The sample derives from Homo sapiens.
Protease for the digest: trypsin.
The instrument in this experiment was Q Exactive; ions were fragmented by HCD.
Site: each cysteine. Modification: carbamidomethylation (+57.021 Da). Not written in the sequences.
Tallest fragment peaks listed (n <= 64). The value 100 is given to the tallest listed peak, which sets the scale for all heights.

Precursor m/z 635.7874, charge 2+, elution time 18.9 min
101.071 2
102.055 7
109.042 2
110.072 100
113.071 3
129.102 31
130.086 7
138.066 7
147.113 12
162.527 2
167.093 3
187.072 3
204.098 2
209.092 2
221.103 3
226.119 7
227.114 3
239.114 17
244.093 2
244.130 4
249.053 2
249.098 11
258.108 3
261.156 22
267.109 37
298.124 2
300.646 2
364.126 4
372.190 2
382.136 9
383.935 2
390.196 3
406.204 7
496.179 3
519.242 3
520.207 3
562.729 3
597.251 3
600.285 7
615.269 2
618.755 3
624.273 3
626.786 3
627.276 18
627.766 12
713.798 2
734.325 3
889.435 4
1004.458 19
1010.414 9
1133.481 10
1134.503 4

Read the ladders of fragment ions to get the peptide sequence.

The precursor has m/z 635.7874 and charge 2+, which gives a neutral mass of 1269.560 Da.

Starting from water plus a proton (19.018), the y series reads from the C-terminus:
y1 147.113: +128.095 = K
y2 261.156: +114.043 = N
y3 390.196: +129.040 = E
y4 519.242: +129.046 = E
y? 889.435: +370.193 = a gap, not read here
y? 1004.458: +115.023 = D
Intact peptide (MH+) less the final y ion: 266.11 = a gap that fits E + H (order open)

b series, reading in from the N-terminus, initial value a proton (1.007):
b2 267.109: +266.102 = a gap that fits E + H (order open)
b3 382.136: +115.027 = D
b4 496.179: +114.043 = N
b5 624.273: +128.094 = K
b? 1010.414: +386.141 = a gap, not read here
Mass difference, last b ion to MH+ minus H2O: 242.14 = a gap that fits E + L/I, or K + N (order open)

Given the precursor mass, the b ion at 624.273 and the y ion at 519.242 break bonds that are 128.06 apart: Q

Combined: [gap 266.102]DNKQEENK. These steps give only the mass of each gap.

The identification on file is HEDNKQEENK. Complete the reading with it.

266.102 = HE (calculated 266.102)
Whole peptide: calculated 1269.559 Da, measured 1269.560.

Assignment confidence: 0.99
Peak annotations: imm(Q) (101.071) | imm(E) (102.055) | imm(H) (110.072) | y1-H2O (129.102) | y1-NH3 (130.086) | y1 (147.113) | a2 (239.114) | internal EN (244.093) | y2-NH3 (244.130) | b2-H2O (249.098) | internal QE (258.108) | y2 (261.156) | b2 (267.109) | b3-H2O (364.126) | y3-H2O (372.190) | b3 (382.136) | y3 (390.196) | b4 (496.179) | y4 (519.242) | b9^2 (562.729) | b5 (624.273) | precursor-H2O^2 (626.786) | precursor-NH3^2 (627.276) | b6-H2O (734.325) | y7 (889.435) | y8 (1004.458) | b8 (1010.414)